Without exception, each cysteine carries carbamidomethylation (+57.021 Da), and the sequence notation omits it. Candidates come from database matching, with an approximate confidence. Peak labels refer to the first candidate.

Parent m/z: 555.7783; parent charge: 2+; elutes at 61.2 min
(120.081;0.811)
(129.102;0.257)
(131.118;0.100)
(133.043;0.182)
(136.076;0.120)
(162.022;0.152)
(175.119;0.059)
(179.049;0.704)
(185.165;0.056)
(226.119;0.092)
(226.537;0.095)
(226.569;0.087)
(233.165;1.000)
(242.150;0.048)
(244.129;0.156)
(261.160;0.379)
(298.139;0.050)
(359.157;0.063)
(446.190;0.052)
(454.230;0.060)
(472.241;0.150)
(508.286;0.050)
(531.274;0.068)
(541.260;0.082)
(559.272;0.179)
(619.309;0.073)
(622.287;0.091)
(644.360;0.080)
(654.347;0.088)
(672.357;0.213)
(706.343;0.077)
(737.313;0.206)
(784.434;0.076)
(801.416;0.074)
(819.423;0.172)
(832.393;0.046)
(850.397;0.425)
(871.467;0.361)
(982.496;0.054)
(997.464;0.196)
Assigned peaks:
179.05 → y1+
622.29 → y5+
737.31 → y6+
850.40 → y7+
997.46 → y8+
261.16 → b2+
819.42 → b7+
832.39 → y7-H2O+
801.42 → b7-H2O+
233.17 → a2+
244.13 → internal DK
359.16 → internal DKD
446.19 → internal DKDS
472.24 → internal LDKD
120.08 → Imm-F
133.04 → Imm-C(cam)
Best candidate: IFLDKDSIC
Conf.: near certain, 99%
Also possible: -
PTMs: only the fixed ones
Chemical formula: C49H79N11O16S
Theoretical neutral mass: 1109.5427 Da
Precursor mass error: -0.6 ppm
Matched intensity: 65%
Cleavages seen: 6 of 8
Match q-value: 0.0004
Measured neutral mass: 1109.542 Da
Termini: one end was not made by the enzyme
Order not shown by the fragments: K5-S7

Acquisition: The sample analysed here came from Fervidobacterium changbaicum. Recorded for this sample: strain: CBS-1; genome: CP026721. Proteins were digested with trypsin. Acquisition was done on Orbitrap Exploris 480.